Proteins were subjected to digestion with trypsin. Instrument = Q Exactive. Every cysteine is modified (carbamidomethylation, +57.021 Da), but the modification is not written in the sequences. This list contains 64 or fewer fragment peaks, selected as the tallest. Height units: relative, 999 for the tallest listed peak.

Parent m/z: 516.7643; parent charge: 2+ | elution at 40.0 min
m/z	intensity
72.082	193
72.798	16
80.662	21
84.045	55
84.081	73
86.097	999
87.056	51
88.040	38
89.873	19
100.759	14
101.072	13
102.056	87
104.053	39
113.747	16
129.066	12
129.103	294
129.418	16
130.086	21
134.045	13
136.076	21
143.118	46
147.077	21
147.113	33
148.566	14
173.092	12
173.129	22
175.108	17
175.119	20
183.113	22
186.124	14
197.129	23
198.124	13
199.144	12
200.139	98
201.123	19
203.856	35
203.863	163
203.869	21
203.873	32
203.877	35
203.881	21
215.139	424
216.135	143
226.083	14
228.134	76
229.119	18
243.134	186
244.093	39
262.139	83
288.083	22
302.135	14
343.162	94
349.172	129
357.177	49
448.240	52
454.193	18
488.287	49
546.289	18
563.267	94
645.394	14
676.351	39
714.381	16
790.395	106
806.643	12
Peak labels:
  134.045 y1
  262.139 y2
  349.172 y3
  448.240 y4
  563.267 y5
  676.351 y6
  790.395 y7
  243.134 b2
  357.177 b3
  215.139 a2
  198.124 SK-H2O internal
  200.139 NI-CO internal
  201.123 ID-CO internal
  216.135 SK internal
  226.083 EN-H2O internal
  228.134 NI internal
  229.119 ID internal
  244.093 EN internal
  302.135 DVS internal
  343.162 NID internal
  72.082 V immonium
  84.045 E-H2O immonium
  84.081 K-NH3 immonium
  86.097 L/I immonium
  87.056 N immonium
  88.040 D immonium
  102.056 E immonium
Putative peptide: LENIDVSKD
Estimated confidence: confident, 99%
Explained intensity: 72% | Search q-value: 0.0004 | Observed mass: 1031.514 Da